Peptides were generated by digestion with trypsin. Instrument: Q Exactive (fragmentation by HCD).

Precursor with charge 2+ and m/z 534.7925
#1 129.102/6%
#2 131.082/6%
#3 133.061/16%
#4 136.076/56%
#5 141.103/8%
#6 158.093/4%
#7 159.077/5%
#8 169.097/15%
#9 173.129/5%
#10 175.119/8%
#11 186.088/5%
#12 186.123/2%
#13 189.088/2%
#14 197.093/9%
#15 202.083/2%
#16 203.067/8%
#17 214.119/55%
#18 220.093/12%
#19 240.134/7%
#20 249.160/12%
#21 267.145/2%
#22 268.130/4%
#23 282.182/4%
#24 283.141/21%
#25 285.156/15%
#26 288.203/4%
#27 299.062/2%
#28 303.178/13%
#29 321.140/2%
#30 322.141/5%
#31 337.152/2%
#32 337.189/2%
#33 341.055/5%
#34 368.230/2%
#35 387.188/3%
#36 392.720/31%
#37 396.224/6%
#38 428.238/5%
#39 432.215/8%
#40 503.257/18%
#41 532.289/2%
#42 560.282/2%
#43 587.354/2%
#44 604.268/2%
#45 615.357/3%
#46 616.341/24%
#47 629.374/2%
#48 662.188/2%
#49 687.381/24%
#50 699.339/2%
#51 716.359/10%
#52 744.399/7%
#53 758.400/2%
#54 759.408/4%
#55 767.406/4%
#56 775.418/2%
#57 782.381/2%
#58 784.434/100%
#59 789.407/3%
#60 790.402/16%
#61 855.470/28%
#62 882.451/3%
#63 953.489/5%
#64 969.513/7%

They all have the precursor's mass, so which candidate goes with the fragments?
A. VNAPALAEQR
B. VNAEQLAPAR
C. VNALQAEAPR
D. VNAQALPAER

A, i.e. VNAPALAEQR. Per candidate, the matched b and y ions number 12 for A, 8 for B, 8 for C and 8 for D.

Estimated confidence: almost certain
Assigned peaks:
175.119	y1
303.178	y2
503.257	y4
616.341	y5
687.381	y6
784.434	y7
392.720	y7^2
855.470	y8
428.238	y8^2
969.513	y9
214.119	b2
285.156	b3
158.093	y1-NH3
767.406	y7-NH3
197.093	b2-NH3
267.145	b3-H2O
268.130	b3-NH3
186.123	a2
141.103	int AP-CO
169.097	int AP
186.088	int NA
240.134	int APA
282.182	int PAL
283.141	int NAP